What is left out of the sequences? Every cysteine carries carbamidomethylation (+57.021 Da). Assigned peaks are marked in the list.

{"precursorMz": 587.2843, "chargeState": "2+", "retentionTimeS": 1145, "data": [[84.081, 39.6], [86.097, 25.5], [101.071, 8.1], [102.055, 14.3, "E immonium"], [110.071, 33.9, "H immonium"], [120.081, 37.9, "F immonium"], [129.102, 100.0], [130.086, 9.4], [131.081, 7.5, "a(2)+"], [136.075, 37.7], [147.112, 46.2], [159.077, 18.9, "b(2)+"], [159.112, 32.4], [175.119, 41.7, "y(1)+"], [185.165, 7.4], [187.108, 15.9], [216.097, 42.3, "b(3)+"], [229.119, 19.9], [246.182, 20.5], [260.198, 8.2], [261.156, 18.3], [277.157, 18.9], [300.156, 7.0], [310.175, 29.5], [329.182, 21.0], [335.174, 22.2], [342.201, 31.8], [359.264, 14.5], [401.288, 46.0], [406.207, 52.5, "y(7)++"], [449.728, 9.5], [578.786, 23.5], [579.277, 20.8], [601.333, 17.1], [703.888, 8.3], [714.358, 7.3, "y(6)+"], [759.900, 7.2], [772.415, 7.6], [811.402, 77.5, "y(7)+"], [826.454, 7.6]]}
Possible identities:
#1 SAGFPTEHATR	strong
Modifications: none | Intensity explained: 33% | Backbone bonds with an ion: 5 of 10 | From protein: SAM domain-containing protein (A0A7M7ILP6) | Residues: 16-26 | Organism: Nasonia vitripennis

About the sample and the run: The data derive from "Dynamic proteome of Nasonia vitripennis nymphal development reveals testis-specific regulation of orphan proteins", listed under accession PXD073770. The sample is from Nasonia vitripennis. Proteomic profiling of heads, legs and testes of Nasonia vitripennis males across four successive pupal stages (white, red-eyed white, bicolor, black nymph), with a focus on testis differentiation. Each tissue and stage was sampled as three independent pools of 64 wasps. Protease: trypsin. Instrument | Q Exactive HF.